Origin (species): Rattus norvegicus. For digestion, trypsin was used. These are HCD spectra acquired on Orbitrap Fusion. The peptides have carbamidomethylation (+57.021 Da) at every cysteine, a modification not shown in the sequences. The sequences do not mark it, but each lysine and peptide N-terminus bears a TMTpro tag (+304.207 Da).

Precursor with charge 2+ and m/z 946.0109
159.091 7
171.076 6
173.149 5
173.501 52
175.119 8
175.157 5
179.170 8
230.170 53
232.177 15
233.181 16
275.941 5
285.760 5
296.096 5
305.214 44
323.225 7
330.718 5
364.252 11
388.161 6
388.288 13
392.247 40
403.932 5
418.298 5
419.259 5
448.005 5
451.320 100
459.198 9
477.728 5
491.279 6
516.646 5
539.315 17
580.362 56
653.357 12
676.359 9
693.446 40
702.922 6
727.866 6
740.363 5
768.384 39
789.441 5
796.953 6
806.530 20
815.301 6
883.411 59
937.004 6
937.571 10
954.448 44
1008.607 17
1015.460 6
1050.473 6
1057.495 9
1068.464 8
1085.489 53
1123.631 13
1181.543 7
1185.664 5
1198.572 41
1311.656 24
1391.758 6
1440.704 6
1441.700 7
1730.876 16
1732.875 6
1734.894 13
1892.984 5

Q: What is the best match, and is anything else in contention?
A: SFNDDAMLIEK [0.99]

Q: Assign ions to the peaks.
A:
305.214 tag ion
364.252 a1
392.247 b1
451.320 y1
539.315 b2
580.362 y2
653.357 b3
693.446 y3
768.384 b4
806.530 y4
883.411 b5
937.004 prec-H2O 2+
937.571 y5
954.448 b6
1008.607 y6
1057.495 a7
1068.464 b7-NH3
1085.489 b7
1123.631 y7
1181.543 b8-NH3
1198.572 b8
1311.656 b9
1440.704 b10
1441.700 b10 isotope